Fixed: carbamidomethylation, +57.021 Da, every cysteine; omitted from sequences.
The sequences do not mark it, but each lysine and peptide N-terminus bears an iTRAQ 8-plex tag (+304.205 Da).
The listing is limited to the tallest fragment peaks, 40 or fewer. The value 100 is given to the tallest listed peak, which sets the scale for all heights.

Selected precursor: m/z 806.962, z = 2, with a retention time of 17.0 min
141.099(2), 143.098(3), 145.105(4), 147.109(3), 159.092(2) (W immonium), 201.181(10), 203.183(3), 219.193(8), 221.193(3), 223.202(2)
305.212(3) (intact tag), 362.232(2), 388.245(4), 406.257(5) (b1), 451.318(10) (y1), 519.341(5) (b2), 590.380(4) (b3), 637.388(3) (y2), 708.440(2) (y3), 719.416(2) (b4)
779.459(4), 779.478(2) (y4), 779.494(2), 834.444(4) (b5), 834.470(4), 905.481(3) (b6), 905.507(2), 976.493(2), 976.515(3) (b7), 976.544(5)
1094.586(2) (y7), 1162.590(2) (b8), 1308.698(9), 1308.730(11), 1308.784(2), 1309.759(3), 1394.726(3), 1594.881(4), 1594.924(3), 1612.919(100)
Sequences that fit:
1) TLAEDAAWK	99%
Modifications: only the fixed ones
Molecular formula: C59[13C]14H117N17[15N]2O21
Theoretical neutral mass: 1611.9082 Da
Cleavages seen: 8 of 8
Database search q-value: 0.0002
Measured neutral mass: 1611.909 Da
Residues whose order the peaks leave open: none

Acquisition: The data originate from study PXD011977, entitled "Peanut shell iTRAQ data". Material from Arachis hypogaea was analysed. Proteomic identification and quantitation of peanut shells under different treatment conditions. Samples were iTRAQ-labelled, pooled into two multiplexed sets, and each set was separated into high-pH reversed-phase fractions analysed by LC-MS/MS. Sample conditions: run type: fraction series; material: shell; extract: high-pH reversed-phase peptide fraction; itraq channels: mixed treatment conditions. The digesting enzyme was trypsin. Measured on TripleTOF 5600.